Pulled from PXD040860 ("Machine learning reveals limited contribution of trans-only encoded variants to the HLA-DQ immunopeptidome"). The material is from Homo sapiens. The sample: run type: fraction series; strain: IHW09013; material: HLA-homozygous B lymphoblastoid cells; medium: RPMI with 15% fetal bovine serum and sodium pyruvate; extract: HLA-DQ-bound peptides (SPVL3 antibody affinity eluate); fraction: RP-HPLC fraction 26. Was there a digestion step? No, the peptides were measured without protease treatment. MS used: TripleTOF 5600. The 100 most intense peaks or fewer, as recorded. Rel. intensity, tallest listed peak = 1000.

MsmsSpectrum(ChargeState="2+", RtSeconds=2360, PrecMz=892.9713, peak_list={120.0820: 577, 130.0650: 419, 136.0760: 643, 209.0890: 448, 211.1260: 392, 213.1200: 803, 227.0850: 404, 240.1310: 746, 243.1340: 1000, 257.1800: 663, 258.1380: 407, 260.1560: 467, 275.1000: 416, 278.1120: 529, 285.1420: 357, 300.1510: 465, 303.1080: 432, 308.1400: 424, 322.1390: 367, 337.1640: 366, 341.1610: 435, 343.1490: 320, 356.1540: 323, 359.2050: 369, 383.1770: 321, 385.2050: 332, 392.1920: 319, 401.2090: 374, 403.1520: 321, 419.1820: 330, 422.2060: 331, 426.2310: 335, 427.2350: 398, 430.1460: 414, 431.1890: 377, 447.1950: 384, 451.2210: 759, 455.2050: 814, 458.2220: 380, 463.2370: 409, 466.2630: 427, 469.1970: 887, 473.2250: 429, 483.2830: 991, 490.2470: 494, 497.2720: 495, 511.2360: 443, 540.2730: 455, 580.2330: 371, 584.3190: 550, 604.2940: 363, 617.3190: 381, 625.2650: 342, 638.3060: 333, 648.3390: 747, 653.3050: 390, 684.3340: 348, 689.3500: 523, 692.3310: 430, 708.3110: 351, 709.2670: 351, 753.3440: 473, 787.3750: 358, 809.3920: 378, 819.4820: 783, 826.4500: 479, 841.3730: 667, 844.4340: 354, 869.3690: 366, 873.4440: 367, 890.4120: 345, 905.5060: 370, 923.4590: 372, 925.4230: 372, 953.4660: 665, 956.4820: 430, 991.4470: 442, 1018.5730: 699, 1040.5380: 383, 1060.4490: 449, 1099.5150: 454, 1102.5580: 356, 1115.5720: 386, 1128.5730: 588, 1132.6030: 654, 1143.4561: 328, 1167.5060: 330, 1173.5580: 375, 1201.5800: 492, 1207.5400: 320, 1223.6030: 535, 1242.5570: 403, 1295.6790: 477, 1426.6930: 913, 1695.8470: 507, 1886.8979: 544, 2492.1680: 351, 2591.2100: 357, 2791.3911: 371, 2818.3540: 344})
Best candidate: NEKVLTGYLNYMVQL - very strong
Modified residues: none | Elemental formula: C81H129N19O24S | Explained intensity: 17% | Bonds covered: 7 of 14 | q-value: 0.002 | Neutral mass: 1783.928 Da
Annotation: 243.1340 -> y2-NH3, 1426.6930 -> b12, 648.3390 -> b11++, 1018.5730 -> b9, 1132.6030 -> b10, 136.0760 -> immonium Y, 584.3190 -> b5, 1201.5800 -> y10, 1295.6790 -> b11, 260.1560 -> y2, 473.2250 -> y4-NH3, 1115.5720 -> b10-NH3, 905.5060 -> b8